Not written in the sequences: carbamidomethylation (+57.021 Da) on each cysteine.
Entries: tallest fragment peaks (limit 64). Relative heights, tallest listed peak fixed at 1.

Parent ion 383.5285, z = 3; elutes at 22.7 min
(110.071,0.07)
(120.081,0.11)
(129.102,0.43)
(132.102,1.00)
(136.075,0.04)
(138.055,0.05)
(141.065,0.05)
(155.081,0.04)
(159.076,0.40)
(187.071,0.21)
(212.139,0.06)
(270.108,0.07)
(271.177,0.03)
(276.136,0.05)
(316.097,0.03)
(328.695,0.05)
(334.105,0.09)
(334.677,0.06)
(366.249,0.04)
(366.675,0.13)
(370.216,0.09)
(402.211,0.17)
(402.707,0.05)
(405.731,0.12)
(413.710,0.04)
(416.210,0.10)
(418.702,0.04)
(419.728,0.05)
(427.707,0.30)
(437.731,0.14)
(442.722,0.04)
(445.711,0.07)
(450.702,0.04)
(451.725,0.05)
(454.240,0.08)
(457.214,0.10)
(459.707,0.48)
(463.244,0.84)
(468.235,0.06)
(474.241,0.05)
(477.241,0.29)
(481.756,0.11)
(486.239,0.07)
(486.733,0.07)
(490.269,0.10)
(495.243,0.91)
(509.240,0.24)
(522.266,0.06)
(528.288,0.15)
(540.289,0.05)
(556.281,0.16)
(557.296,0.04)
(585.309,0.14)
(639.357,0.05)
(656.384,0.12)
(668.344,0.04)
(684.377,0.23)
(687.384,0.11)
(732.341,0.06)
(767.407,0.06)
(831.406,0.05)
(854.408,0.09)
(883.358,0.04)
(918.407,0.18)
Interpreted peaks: y1+ +L = 132.102 | y9++ = 481.756 | b2+ +DA = 187.071 | b3+ +M(ox) = 334.105 | b9+ = 918.407 | b9++ = 459.707 | b10++ +V = 509.240 | b3-CH4SO+ = 270.108 | b3-H2O+ = 316.097 | b9-CH4SO+ = 854.408 | b9-H2O++ = 450.702 | a2+ = 159.076
Rank 1: DAM(ox)KGDRAGVL - 0.99
Mods: oxidation on M3
Theoretical neutral mass: 1147.5656 Da
Mass error: -1.6 ppm
Share of listed intensity explained: 32%
Backbone bonds with an ion: 4 of 10
Protein's organism: Homo sapiens
Precursor neutral mass: 1147.564 Da
Stretches of unproven order: D1-A2, K4-G9

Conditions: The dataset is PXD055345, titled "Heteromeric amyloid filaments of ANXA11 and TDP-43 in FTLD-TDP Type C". organism=Homo sapiens. Conditions of this sample: material: prefrontal cortex, sarkosyl-insoluble filament extract; clinical group: FTLD-TDP type C; extract: sarkosyl-insoluble, chymotrypsin digest; fraction: 1. Cleavage enzyme: chymotrypsin. The fragmentation method was HCD, and the measurements were made on Q Exactive Plus.